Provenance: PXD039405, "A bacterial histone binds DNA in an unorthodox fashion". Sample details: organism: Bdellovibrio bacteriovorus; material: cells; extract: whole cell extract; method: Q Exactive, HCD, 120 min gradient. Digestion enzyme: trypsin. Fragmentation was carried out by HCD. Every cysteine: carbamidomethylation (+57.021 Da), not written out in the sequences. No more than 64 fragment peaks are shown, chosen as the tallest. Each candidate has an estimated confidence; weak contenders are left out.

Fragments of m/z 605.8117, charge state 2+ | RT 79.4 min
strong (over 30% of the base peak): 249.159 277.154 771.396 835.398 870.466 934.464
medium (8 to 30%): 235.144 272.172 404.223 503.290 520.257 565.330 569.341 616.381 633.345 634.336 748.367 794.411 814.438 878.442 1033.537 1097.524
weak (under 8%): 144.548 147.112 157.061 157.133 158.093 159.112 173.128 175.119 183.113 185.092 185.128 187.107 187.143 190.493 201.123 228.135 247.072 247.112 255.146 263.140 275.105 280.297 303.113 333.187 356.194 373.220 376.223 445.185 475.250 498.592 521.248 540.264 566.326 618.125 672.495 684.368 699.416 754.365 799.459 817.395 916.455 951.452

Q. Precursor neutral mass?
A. Applying (m/z − 1.00728) × 2 yields 1209.609 Da.

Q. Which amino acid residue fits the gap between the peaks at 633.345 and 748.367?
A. The peaks are 115.022 apart, matching aspartate (D) with residue mass 115.027.

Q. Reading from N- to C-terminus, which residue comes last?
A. Arginine [R].

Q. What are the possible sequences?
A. IYVSDIM[+15.9949]TPR 99%

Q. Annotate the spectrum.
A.
y1+: 175.12
y2+: 272.17
y3+: 373.22
y4+: 520.26
y5+: 633.35
y6+: 748.37
y7+: 835.40
y8+: 934.46
y9+: 1097.52
b2+: 277.15
b3+: 376.22
y1-NH3+: 158.09
y2-NH3+: 255.15
y3-NH3+: 356.19
y5-CH4SO+: 569.34
y6-CH4SO+: 684.37
y7-CH4SO+: 771.40
y7-H2O+: 817.40
y8-CH4SO+: 870.47
y8-H2O+: 916.46
y9-CH4SO+: 1033.54
y9-H2O++: 540.26
a2+: 249.16
VS-CO internal: 159.11
VS internal: 187.11
YV-CO internal: 235.14
YV internal: 263.14

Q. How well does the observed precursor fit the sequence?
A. Calculated m/z: 605.8105; error: +2.1 ppm.

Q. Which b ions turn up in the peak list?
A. b2 and b3.

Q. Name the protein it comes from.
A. Mg2+ and Co2+ transporter (AZI86_17315, A0A150WES2, Bdellovibrio bacteriovorus), residues 192 to 201 (not unique: other genes encoding it, 3).